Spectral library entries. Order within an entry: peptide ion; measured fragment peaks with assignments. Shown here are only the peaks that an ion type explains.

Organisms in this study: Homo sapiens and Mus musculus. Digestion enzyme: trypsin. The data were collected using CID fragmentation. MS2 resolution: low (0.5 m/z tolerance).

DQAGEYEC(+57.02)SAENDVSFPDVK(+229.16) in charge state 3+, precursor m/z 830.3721
1803.44 (73) "b(16) iso1";
1802.41 (95) "b(16)";
1240.24 (41) "b(11)";
1057.23 (216) "b(19)(2+)";
995.28 (90) "y(15)(2+)";
953.27 (57) "b(8)";
922.23 (120) "y(6) iso1";
921.34 (220) "y(6)";
902.06 (149) "b(16)(2+)";
893.21 (647) "b(16)-18(2+)";
819.16 (95) "b(15)-18(2+)";
793.07 (41) "b(7)";
785.22 (222) "b(14)(2+)";
768.76 (91) "y(12)(2+)";
689.71 (123) "y(10)(2+)";
688.46 (140) "y(4) iso1";
687.26 (999) "y(4)";
665.00 (33) "b(6) iso1";
664.18 (63) "b(6)";
590.10 (36) "y(3)";
501.16 (44) "b(5)";
475.16 (77) "y(2)";
376.29 (96) "y(1)";
344.11 (178) "y(4)(2+) or a(4)"
Confidence in the match: 99%

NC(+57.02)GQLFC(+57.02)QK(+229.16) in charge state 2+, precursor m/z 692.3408
1110.38 (179) "y(7) iso1";
1109.50 (275) "y(7)";
1052.66 (87) "y(6)";
1009.65 (60) "b(8) iso1";
1008.54 (112) "b(8)";
925.33 (162) "y(5) iso1";
924.40 (522) "y(5)";
811.40 (999) "y(4)";
720.29 (201) "b(6)";
683.54 (510) "p-18(2+)";
665.28 (173) "y(3) iso1";
664.24 (931) "y(3)";
573.13 (315) "b(5)";
556.21 (192) "b(5)-17";
504.18 (319) "y(2)";
486.36 (47) "y(2)-18";
461.23 (60) "b(4) iso1";
460.04 (249) "b(4)";
443.16 (108) "b(4)-17";
377.33 (61) "y(1) iso1";
376.30 (360) "y(1)";
275.13 (131) "b(2)"
Confidence in the match: 99%

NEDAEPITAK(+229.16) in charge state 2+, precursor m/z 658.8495
1073.50 (60) "y(8)";
923.23 (20) "b(9)-18";
888.42 (26) "y(6) iso1";
887.51 (79) "y(6)";
769.27 (45) "b(7)";
759.42 (290) "y(5) iso1";
758.47 (999) "y(5)";
650.08 (104) "p-18(2+)";
560.21 (127) "b(5) iso1";
559.07 (460) "b(5)";
549.34 (30) "y(3) iso1";
548.24 (126) "y(3)";
542.15 (96) "b(5)-17";
531.26 (56) "y(3)-17";
448.27 (23) "y(2) iso1";
447.32 (57) "y(2)";
429.96 (78) "b(4)";
379.73 (45) "y(5)(2+)";
376.15 (108) "y(1)"
Confidence in the match: 99%